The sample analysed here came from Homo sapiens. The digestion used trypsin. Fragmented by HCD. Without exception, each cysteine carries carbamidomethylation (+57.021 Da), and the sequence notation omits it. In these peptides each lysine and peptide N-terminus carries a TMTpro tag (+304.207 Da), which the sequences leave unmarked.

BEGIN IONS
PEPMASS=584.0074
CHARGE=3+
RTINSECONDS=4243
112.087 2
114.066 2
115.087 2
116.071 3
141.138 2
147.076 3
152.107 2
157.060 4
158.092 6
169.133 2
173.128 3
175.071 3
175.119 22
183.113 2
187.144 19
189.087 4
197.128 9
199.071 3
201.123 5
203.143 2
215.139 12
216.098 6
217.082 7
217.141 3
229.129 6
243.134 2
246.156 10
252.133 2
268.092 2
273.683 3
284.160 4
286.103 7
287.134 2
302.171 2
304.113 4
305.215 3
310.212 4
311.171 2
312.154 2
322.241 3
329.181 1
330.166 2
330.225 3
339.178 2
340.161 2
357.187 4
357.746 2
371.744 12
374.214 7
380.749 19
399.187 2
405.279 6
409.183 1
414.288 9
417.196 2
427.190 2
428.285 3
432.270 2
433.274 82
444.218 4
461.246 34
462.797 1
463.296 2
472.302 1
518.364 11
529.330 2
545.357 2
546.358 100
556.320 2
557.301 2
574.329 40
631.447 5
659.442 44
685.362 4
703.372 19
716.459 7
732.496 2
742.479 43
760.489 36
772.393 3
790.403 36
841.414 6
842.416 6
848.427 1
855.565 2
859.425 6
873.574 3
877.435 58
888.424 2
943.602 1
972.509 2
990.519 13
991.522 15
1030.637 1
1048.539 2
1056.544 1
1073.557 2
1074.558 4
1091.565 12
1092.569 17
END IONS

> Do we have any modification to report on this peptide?
No modification to report.

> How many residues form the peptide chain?
Its length is 13 residues.

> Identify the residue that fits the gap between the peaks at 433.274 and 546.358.
Gap of 113.084 observed, consistent with residue mass 113.084 for leucine or isoleucine (L/I).

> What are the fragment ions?
175.119 y_1, 246.156 y_2, 374.214 y_3, 461.246 y_4, 574.329 y_5, 703.372 y_6, 790.403 y_7, 877.435 y_8, 990.519 y_9, 1091.565 y_10, 433.274 b_1, 546.358 b_2, 659.442 b_3, 760.489 b_4, 873.574 b_5, 158.092 y_1-NH3, 229.129 y_2-NH3, 357.187 y_3-NH3, 444.218 y_4-NH3, 556.320 y_5-H2O, 557.301 y_5-NH3, 685.362 y_6-H2O, 772.393 y_7-H2O, 859.425 y_8-H2O, 972.509 y_9-H2O, 1073.557 y_10-H2O, 529.330 b_2-NH3, 742.479 b_4-H2O, 855.565 b_5-H2O, 405.279 a_1, 518.364 a_2, 631.447 a_3, 732.496 a_4, 147.076 internal SS-CO, 157.060 internal SS-H2O, 173.128 internal LS-CO, 175.071 internal SS, 183.113 internal LS-H2O, 187.144 internal LT-CO, 189.087 internal SE-CO, 197.128 internal LT-H2O, 199.071 internal SE-H2O, 201.123 internal LS, 215.139 internal LT, 216.098 internal SQ, 217.082 internal SE, 243.134 internal EL, 284.160 internal TLS-H2O, 286.103 internal SSE-H2O, 287.134 internal SQA, 302.171 internal TLS, 304.113 internal SSE, 311.171 internal LSQ-H2O, 312.154 internal SEL-H2O, 329.181 internal LSQ, 330.166 internal SEL, 417.196 internal LSSE, 112.087 R-NH3 immonium, 305.215 tag ion, 991.522 y_9+i

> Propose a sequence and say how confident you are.
QLLTLSSELSQAR
Match confidence: 99%

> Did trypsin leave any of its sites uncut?
Zero missed sites.

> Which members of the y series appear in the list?
y1, y2, y3, y4, y5, y6, y7, y8, y9 and y10.

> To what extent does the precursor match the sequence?
m/z calculated: 584.0058. Resulting error: +2.7 ppm.

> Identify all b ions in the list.
b1, b2, b3, b4 and b5.